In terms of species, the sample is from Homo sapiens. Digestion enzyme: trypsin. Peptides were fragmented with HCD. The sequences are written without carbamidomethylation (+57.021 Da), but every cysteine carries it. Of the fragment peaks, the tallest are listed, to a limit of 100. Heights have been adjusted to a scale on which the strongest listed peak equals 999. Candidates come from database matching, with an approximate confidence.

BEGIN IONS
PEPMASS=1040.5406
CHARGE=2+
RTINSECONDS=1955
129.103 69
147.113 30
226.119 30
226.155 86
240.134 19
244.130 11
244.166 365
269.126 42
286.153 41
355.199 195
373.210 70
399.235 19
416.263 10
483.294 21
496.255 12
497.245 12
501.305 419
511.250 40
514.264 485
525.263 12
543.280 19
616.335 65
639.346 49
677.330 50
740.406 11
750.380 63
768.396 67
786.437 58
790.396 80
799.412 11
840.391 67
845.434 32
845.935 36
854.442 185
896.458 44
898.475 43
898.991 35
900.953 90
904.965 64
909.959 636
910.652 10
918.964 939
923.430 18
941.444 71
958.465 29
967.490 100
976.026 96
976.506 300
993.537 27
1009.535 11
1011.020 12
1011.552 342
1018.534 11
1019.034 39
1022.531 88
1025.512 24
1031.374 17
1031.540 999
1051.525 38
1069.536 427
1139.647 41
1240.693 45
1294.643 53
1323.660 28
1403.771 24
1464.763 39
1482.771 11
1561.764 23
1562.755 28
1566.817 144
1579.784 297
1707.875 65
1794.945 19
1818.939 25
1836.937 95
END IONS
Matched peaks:
147.113,y1
244.166,y2
373.210,y3
501.305,y4
616.335,y5
786.437,y7
1011.552,y9
1139.647,y10
1240.693,y11
1403.771,y12
1566.817,y13
1794.945,y15
976.026,y16^2
286.153,b2
399.235,b3
514.264,b4
677.330,b5
840.391,b6
941.444,b7
1069.536,b8
1294.643,b10
1464.763,b12
1579.784,b13
790.396,b13^2
1707.875,b14
854.442,b14^2
918.964,b15^2
967.490,b16^2
129.103,y1-H2O
226.155,y2-H2O
355.199,y3-H2O
483.294,y4-H2O
993.537,y9-H2O
269.126,b2-NH3
496.255,b4-H2O
923.430,b7-H2O
1051.525,b8-H2O
1561.764,b13-H2O
1562.755,b13-NH3
845.434,b14-H2O^2
845.935,b14-NH3^2
909.959,b15-H2O^2
1031.540,precursor-H2O^2
226.119,internal-PQ
244.130,internal-DK
511.250,internal-PQGLD
639.346,internal-PQGLDK
Peptide call: ERLDYYTKPQGLDKEPK (almost certain)
Formula: C93H146N24O30
Matched intensity: 85%
Protein match: Ankyrin repeat and MYND domain-containing protein 2 (ANKMY2, Q8IV38)
Protein positions: 139-155
Protein's organism: Homo sapiens
Precursor neutral mass: 2079.067 Da